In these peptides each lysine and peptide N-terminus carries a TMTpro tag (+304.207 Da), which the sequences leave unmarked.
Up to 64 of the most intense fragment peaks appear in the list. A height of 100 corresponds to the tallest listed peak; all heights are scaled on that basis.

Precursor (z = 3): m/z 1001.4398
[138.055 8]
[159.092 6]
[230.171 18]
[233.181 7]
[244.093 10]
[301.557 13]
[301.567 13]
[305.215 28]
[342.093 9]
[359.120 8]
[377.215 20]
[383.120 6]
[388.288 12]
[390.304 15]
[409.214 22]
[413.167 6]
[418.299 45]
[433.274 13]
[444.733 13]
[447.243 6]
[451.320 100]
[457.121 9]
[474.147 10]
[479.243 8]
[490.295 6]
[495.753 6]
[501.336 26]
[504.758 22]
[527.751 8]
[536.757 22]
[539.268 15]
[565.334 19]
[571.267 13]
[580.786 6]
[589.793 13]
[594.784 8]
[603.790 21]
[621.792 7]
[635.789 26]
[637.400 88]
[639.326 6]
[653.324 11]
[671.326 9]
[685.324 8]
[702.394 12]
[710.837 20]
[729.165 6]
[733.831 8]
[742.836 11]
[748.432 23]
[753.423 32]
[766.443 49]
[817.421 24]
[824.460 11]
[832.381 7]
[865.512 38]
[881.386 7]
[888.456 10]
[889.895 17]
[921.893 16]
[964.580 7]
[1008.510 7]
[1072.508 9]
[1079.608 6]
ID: LM[+15.9949]HDAS[+79.9663]DS[+79.9663]EVDQDDVVEWK
Certainty: confident
Mods: oxidation on M2, phosphorylation on S6 and phosphorylation on S8 | Formula: C109[13C]14H192N26[15N]4O50P2S | Mass error: +0.8 ppm | Intensity explained: 60% | Protein match: Activity-dependent neuroprotector homeobox protein (Adnp, Q9Z103) | Position in protein: 954-972 | Taxon: Mus musculus
Fragment ions:
ion	m/z
immonium W	159.09
internal-DQ	244.09
whole tag	305.22
internal-DQD	359.12
a(1)	390.30
b(4)^2+	409.21
b(1)	418.30
b(5)^2+	444.73
y(1)	451.32
internal-DQDD	474.15
b(6)-98^2+	479.24
b(2)-64	501.34
b(7)-98^2+	536.76
b(2)	565.33
y(2)	637.40
b(3)	702.39
y(3)-18	748.43
b(4)-64	753.42
y(3)	766.44
b(4)	817.42
b(5)-64	824.46
y(4)	865.51
b(5)	888.46
y(5)	964.58
b(7)-98	1072.51
y(6)	1079.61

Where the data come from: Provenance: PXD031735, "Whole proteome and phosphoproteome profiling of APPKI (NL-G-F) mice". Species of origin: Mus musculus. Protease: trypsin. Instrument = Q Exactive HF; fragmentation = HCD.